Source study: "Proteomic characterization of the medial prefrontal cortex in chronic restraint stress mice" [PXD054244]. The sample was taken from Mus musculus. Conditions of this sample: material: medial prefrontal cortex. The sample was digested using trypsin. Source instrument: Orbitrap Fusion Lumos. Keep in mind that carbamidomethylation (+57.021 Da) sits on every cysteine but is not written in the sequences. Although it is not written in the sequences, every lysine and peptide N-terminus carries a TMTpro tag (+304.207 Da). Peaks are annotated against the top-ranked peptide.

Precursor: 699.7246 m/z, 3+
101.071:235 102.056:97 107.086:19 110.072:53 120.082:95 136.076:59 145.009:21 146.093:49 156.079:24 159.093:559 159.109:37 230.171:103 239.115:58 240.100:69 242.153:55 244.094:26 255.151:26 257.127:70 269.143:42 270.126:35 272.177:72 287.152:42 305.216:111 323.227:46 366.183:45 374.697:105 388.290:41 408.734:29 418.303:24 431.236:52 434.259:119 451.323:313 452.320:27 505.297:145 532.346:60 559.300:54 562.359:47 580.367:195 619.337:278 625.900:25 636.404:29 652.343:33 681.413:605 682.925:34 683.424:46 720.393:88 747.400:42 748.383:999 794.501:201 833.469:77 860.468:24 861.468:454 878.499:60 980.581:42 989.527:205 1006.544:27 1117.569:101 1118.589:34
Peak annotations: 451.323 = y1, 580.367 = y2, 681.413 = y3, 794.501 = y4, 980.581 = y5, 434.259 = b1, 505.297 = b2, 619.337 = b3, 748.383 = b4, 861.468 = b5, 989.527 = b6, 562.359 = y2-18, 720.393 = a4, 833.469 = a5, 242.153 = int LQ, 244.094 = int NE, 257.127 = int QQ, 101.071 = immonium Q, 102.056 = immonium E, 159.093 = immonium W, 305.216 = tag ion
Best candidate: EANELQQWITEK (confident)
Elemental formula: C81[13C]14H151N19[15N]4O29; Mass error: +5.7 ppm; Explained intensity: 74%; Backbone bonds with an ion: 11 of 11; Protein match: Spectrin alpha chain, non-erythrocytic 1 (Sptan1, P16546); Neutral mass: 2096.152 Da; Residues whose order the peaks leave open: none